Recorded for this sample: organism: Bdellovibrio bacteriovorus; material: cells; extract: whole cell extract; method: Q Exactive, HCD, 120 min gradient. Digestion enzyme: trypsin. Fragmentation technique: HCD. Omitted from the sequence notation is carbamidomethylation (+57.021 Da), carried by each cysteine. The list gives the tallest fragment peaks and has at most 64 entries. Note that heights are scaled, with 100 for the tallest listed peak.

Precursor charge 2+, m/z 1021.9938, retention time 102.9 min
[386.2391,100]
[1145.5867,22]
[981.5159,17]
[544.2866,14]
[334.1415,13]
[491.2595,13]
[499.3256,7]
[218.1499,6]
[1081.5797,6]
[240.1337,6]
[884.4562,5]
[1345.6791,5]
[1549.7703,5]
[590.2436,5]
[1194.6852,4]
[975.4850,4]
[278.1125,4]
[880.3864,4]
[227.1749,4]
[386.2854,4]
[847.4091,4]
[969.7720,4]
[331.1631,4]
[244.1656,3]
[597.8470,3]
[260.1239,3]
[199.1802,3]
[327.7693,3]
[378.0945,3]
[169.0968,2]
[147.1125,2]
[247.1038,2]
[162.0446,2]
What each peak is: 147.1125 [y1 +K] | 218.1499 [y2 +A] | 386.2391 [y4 +PA] | 499.3256 [y5 +I] | 975.4850 [y9] | 1145.5867 [y11 +GI] | 1549.7703 [y15] | 334.1415 [b3-18] | 880.3864 [b9-18] | 169.0968 [int PA] | 240.1337 [int PAA] | 260.1239 [int STA] | 331.1631 [int STAA] | 378.0945 [int DDM(ox)]
Leading candidate: YSTAAGM(ox)SIGIDDM(ox)VIPAAK
Conf.: very likely
Elemental formula: C87H143N21O31S2
Calculated mass: 2041.9700 Da
Error: +1.5 ppm
Explained intensity: 63%
Bonds covered: 7 of 19
Protein: DNA-directed RNA polymerase subunit beta' (rpoC, Q6MJ10)
Protein's organism: Bdellovibrio bacteriovorus
Measured neutral mass: 2041.973 Da
Order not shown by the fragments: Y1-A5, G6-I9, G10-I11, D12-V15, P17-A18